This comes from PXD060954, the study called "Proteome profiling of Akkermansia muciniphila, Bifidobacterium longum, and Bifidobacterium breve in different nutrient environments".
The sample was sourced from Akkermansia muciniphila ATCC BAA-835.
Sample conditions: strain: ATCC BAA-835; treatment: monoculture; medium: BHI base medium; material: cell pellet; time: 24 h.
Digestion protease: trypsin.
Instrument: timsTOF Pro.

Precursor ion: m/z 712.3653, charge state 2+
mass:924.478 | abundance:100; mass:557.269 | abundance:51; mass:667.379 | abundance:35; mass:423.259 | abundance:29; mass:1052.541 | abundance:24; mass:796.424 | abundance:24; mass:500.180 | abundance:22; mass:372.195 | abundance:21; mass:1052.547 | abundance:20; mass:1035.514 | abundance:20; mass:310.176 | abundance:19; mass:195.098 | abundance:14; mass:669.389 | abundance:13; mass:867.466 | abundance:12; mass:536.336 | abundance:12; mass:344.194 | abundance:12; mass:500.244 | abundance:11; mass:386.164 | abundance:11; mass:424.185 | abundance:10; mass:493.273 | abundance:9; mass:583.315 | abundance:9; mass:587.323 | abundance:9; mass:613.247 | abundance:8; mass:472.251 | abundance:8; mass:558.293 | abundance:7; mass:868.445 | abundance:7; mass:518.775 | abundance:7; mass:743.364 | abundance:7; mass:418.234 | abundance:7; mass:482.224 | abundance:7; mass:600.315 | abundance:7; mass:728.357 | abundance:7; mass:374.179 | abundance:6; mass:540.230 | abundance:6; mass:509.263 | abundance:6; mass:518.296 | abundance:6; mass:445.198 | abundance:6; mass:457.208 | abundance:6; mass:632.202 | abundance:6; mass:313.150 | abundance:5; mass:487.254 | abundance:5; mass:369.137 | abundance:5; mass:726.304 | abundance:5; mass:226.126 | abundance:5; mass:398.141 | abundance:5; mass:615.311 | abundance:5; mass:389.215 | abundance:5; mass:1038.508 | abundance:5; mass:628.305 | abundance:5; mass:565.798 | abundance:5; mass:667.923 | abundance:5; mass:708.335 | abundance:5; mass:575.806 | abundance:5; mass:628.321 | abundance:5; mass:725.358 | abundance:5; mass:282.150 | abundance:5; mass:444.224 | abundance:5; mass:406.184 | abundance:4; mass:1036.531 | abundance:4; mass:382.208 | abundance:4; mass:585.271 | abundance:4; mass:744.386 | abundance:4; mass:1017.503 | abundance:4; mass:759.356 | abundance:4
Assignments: y2 +YK = 310.176 | y3 +L = 423.259 | y4 +I = 536.336 | y5 +M = 667.379 | y6 +E = 796.424 | y7 +A = 867.466 | y8 +G = 924.478 | y9 +Q = 1052.547 | y10(2+) +I = 583.315 | b3 +(-17.03)-QFI = 372.195 | b4 +Q = 500.244 | b5 +G = 557.269 | b6 +A = 628.305 | y9-NH3 = 1035.514 | a3 = 344.194 | a4 = 472.251 | a6 = 600.315 | int QGAE = 386.164 | int FIQ = 389.215 | int EMIL = 487.254
Proposed sequence: (-17.03)-QFIQGAEMILYK
P(correct): 0.99
Calculated mass: 1422.7217 Da
Explained intensity: 58%
Bonds covered: 9 of 11
Taxon: Akkermansia muciniphila
Observed mass: 1422.716 Da
Residues whose order the peaks leave open: Q1-F2, Y11-K12